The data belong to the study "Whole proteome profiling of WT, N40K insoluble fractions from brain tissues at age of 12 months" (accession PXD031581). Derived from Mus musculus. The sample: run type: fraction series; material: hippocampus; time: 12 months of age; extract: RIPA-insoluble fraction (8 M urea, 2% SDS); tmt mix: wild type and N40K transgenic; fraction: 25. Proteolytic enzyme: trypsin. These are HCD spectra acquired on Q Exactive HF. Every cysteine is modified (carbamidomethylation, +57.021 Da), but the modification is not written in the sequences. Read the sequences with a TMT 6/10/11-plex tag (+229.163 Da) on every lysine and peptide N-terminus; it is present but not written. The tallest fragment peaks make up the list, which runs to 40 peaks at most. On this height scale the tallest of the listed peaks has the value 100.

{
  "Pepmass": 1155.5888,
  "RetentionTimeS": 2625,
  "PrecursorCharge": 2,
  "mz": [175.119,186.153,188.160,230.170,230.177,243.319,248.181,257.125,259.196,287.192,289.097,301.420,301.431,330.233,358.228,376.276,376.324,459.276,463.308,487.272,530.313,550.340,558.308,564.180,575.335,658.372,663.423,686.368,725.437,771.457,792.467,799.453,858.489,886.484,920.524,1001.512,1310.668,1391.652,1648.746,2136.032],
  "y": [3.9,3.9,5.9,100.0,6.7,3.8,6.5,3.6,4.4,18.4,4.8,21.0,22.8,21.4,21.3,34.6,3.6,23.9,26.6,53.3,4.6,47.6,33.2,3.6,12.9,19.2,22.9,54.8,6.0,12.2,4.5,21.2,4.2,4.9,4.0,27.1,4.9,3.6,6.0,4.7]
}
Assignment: GAEAQLSDTCQQEISSK
Confidence: 0.99
Modifications: only the fixed ones
Molecular formula: C89[13C]8H162N24[15N]2O36S
Monoisotopic mass: 2309.1575 Da
Precursor mass error: +2.4 ppm
Intensity explained: 83%
Bonds covered: 14 of 16
Source protein: Rho GTPase-activating protein 33 (Arhgap33, Q80YF9)
Residues: 859-875
Matched peaks:
376.276 → y1
463.308 → y2
550.340 → y3
663.423 → y4
792.467 → y5
920.524 → y6
287.192 → b1
358.228 → b2
487.272 → b3
558.308 → b4
686.368 → b5
799.453 → b6
886.484 → b7
1001.512 → b8
259.196 → a1
330.233 → a2
459.276 → a3
530.313 → a4
658.372 → a5
771.457 → a6
858.489 → a7
257.125 → internal QQ
289.097 → internal CQ
230.170 → tag ion